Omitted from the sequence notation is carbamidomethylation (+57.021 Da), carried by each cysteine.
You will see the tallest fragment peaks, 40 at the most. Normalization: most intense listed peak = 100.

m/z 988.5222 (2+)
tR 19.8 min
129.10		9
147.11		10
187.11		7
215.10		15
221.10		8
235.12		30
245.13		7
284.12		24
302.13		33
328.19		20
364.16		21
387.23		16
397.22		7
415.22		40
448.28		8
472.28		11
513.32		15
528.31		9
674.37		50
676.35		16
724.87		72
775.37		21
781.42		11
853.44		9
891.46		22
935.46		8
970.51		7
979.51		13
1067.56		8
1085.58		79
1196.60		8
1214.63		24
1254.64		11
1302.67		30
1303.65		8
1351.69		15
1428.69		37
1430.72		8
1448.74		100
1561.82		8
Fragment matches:
y1-H2O+ 129.10
y1+ 147.11
internal-PH 235.12
b3-H2O+ 284.12
b3+ 302.13
internal-PHE 364.16
a4+ 387.23
b4+ 415.22
y4+ 448.28
b5+ 528.31
y6+ 674.37
y12++ 676.35
y13++ 724.87
y14++ 781.42
b8+ 891.46
prec-H2O++ 979.51
y10+ 1085.58
y11+ 1214.63
b12+ 1302.67
y12+ 1351.69
y13-H2O+ 1430.72
y13+ 1448.74
y14+ 1561.82
Likeliest peptide: ATEILPHEPTNVPESTLK, 0.99
Formula: C87H142N22O30
Calculated mass: 1975.0262 Da
Precursor mass error: +1.8 ppm
Matched intensity: 76%
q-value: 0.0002
Protein match: 2-oxoglutarate dehydrogenase, mitochondrial (KGD1, P20967)
Taxon: Saccharomyces cerevisiae
Stretches of unproven order: A1-E3, P9-V12, P13-E14, S15-L17

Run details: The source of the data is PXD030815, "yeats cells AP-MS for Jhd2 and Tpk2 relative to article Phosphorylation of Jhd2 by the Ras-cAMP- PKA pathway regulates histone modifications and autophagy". Sampled organism(s): Saccharomyces cerevisiae. Experimental condition: material: affinity-purified protein complexes from cell lysate; medium: YPD rich medium; time: grown to OD600 1.0; extract: anti-FLAG or IgG bead affinity purification, on-bead trypsin digest. The protease used was trypsin. The measurements used Q Exactive HF as the mass spectrometer and HCD for fragmentation.